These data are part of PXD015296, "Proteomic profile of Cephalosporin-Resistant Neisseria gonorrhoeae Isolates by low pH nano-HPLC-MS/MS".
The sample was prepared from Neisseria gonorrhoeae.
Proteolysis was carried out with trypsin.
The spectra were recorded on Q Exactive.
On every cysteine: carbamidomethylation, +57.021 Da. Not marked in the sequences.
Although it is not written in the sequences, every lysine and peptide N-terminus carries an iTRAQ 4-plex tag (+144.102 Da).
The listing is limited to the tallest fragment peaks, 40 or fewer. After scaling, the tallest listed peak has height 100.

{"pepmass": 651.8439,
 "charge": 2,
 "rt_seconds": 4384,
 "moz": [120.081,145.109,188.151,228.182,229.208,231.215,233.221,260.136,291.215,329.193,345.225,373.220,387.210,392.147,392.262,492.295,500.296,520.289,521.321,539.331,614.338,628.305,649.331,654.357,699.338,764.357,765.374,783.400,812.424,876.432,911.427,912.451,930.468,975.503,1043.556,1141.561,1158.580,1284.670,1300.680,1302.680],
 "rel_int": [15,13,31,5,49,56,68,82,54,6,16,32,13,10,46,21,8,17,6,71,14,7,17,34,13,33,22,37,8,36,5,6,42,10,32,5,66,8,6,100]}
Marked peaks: 291.215 [y1], 392.262 [y2], 539.331 [y3], 654.357 [y4], 783.400 [y5], 930.468 [y6], 1043.556 [y7], 260.136 [b1], 373.220 [b2], 520.289 [b3], 649.331 [b4], 764.357 [b5], 911.427 [b6], 521.321 [y3-H2O], 912.451 [y6-H2O], 345.225 [a2], 492.295 [a3], 1302.680 [precursor], 392.147 [internal FED], 120.081 [Imm-F], 145.109 [whole tag]
Putative peptide: DLFEDFTK [0.99]
Modifications: only the fixed ones
Formula: C55[13C]6H91N11[15N]2O18
Calculated mass: 1301.6747 Da
Protein: UDP-N-acetylmuramate--L-alanine ligase (murC, Q5F6L9)
Observed mass: 1301.673 Da
Residues the ladder does not order: none
Probably co-isolated: AGNLNFDVVIASPDAM(+15.99)R (3+), giving 387.210 [b3], 500.296 [b4], 614.338 [b5], 876.432 [b7], 975.503 [b8]